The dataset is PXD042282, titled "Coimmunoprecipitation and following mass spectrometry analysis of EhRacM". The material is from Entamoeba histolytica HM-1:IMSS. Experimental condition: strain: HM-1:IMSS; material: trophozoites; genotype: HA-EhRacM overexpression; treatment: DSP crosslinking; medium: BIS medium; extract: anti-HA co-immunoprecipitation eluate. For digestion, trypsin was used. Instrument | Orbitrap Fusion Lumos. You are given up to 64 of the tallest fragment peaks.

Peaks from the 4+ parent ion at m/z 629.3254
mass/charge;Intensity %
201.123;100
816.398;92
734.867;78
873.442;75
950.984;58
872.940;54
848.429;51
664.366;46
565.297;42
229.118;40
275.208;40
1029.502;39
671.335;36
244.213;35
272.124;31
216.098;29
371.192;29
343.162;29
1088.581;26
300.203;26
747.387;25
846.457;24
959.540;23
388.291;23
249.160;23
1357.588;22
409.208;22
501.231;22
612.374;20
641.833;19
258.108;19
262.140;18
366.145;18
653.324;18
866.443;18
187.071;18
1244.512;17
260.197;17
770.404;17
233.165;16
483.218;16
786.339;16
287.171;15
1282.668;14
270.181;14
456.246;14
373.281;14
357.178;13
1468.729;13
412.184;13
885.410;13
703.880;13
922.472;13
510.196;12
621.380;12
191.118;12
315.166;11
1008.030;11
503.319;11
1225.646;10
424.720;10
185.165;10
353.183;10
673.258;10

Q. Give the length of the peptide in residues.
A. Residue count: 24.

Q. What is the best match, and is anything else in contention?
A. SAGVDAIGVLYGEGHELVEDDIKK 0.99

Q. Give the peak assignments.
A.
- int. DA, 187.071
- int. VE-CO, 201.123
- b3, 216.098
- int. VE, 229.118
- int. IGV, 270.181
- int. GVD, 272.124
- y2, 275.208
- a4, 287.171
- b4, 315.166
- int. AGVD, 343.162
- int. DAIG, 357.178
- y3, 388.291
- b5-H2O, 412.184
- b6-H2O, 483.218
- b6, 501.231
- y4, 503.319
- y11 2+, 641.833
- b8-H2O, 653.324
- b8, 671.335
- y13 2+, 734.867
- y6, 747.387
- b9, 770.404
- y14 2+, 816.398
- y7, 846.457
- y15 2+, 872.940
- y15 2+ isotope, 873.442
- y16 2+, 922.472
- y17 2+, 950.984
- y8, 959.540
- y9, 1088.581
- y10, 1225.646
- y11, 1282.668
- y13, 1468.729

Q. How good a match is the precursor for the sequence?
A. The m/z should be 629.3235 in theory, so the error is +3.0 ppm.

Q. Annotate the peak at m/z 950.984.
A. The peak at m/z 950.984 comes from y17 2+, that is, the last 17 residues (GVLYGEGHELVEDDIKK), charge 2+.